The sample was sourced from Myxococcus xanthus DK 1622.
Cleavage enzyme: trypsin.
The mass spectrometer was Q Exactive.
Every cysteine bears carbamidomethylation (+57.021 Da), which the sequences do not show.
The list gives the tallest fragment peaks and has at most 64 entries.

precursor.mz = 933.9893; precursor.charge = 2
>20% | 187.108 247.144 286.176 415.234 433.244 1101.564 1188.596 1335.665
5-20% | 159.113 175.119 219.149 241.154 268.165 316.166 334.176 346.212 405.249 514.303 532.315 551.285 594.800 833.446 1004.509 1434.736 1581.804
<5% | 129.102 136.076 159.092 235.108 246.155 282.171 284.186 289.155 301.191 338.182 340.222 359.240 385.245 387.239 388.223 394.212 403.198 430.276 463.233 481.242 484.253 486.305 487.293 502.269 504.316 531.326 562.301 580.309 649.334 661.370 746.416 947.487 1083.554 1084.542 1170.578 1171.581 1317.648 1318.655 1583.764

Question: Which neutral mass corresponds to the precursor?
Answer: 1865.964 Da, found by subtracting 1.00728 from the m/z and multiplying the difference by 2.

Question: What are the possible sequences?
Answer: SVVFVFSPGNSSQTALAR (confidence 99%)

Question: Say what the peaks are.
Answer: 159.113 a2; 175.119 y1; 187.108 b2; 219.149 VF-CO internal; 235.108 FS internal; 246.155 y2; 247.144 VF internal; 268.165 b3-H2O; 286.176 b3; 316.166 VFS-H2O internal; 334.176 VFS internal; 346.212 VVF internal; 359.240 y3; 394.212 FVF internal; 405.249 a4; 415.234 b4-H2O; 430.276 y4; 433.244 b4; 481.242 FVFS internal; 504.316 a5; 514.303 b5-H2O; 531.326 y5; 532.315 b5; 551.285 y11++; 594.800 y12++; 661.370 b6-H2O; 746.416 y7; 833.446 y8; 947.487 y9; 1004.509 y10; 1083.554 y11-H2O; 1084.542 y11-NH3; 1101.564 y11; 1170.578 y12-H2O; 1171.581 y12-NH3; 1188.596 y12; 1317.648 y13-H2O; 1318.655 b13-H2O; 1335.665 y13; 1434.736 y14; 1581.804 y15

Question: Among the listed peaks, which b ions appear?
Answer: b2, b3, b4 and b5.

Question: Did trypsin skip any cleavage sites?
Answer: No missed cleavages.

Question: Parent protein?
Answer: Lipoprotein (MXAN_0283, Q1DFL0), residues 137 to 154.

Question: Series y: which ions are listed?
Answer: y1, y2, y3, y4, y5, y7, y8, y9, y10, y11, y12, y13, y14 and y15.